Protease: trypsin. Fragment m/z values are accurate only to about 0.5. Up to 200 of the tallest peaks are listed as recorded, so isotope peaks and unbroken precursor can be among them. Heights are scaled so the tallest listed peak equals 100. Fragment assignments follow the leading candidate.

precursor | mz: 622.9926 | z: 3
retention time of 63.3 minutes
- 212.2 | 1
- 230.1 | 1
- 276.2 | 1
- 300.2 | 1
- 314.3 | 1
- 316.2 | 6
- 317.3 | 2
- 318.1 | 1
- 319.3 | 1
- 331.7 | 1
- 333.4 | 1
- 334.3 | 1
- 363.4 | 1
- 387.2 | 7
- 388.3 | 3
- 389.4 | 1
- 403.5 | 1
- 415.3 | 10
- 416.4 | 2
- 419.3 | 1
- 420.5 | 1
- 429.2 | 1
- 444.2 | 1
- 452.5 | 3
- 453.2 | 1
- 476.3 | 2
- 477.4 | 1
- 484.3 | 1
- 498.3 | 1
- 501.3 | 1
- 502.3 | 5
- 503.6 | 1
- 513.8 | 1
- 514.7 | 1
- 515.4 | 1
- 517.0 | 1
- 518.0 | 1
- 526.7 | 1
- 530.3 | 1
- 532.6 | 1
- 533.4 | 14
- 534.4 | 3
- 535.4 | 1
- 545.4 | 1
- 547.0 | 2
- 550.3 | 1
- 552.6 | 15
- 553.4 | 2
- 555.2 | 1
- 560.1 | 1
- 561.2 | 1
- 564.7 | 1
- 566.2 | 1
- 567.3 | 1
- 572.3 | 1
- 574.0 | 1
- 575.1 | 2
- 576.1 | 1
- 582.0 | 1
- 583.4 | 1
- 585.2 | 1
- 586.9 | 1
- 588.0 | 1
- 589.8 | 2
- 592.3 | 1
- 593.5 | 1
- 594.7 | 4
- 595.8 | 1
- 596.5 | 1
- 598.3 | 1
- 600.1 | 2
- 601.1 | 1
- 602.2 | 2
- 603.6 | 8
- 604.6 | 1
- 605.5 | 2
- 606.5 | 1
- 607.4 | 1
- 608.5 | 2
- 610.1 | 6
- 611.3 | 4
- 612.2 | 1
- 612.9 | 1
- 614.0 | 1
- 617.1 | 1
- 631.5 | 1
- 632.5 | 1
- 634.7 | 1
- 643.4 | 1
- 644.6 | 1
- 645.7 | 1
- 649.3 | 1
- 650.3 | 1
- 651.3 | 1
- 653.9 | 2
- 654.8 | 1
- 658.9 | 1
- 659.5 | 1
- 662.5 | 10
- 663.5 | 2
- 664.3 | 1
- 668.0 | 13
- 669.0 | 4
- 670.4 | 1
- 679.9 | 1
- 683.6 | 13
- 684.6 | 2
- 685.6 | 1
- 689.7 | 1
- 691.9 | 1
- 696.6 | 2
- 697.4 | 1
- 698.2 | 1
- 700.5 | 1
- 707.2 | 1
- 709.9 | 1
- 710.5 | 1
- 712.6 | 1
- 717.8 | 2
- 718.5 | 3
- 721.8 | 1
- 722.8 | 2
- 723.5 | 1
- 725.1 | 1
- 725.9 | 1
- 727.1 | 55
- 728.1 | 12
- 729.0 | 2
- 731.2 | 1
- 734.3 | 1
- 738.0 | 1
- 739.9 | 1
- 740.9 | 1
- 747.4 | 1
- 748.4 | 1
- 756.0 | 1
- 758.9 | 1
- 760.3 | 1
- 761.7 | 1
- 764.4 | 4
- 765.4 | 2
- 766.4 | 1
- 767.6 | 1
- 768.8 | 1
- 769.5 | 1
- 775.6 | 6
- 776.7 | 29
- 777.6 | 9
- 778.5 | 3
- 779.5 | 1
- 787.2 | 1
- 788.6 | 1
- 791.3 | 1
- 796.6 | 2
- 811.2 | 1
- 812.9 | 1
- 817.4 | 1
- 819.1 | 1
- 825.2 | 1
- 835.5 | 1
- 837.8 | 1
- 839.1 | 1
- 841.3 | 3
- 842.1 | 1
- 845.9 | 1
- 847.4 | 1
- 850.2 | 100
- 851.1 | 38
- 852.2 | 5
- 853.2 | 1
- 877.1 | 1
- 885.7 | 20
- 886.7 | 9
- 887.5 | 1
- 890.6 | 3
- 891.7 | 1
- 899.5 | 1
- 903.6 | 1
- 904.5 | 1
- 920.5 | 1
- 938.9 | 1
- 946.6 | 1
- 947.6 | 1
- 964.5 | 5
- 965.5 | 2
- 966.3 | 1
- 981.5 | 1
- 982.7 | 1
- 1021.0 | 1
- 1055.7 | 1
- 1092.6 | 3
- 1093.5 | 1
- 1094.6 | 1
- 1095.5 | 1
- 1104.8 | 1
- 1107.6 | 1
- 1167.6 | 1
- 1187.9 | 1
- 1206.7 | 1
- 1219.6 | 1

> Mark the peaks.
850.2 → y15^2
727.1 → y13^2
776.7 → y14^2
885.7 → y16^2
552.6 → y10^2
533.4 → y5
683.6 → y12^2
668.0 → b12^2
415.3 → b4
662.5 → y6
603.6 → b11^2
316.2 → b3
610.1 → y11^2
775.6 → y7
964.5 → b9
502.3 → b5
764.4 → b7
534.4 → y5 M+1
452.5 → y8^2
1092.6 → b10
696.6 → b13^2
476.3 → y4
663.5 → y6 M+1
796.6 → b15^2
765.4 → b7 M+1
416.4 → b4 M+1
965.5 → b9 M+1
477.4 → y4 M+1
1093.5 → b10 M+1

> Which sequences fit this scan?
PAFVSFDAEKLEGSLTR (high)

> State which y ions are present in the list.
y4, y5, y6, y7, y8, y10, y11, y12, y13, y14, y15 and y16.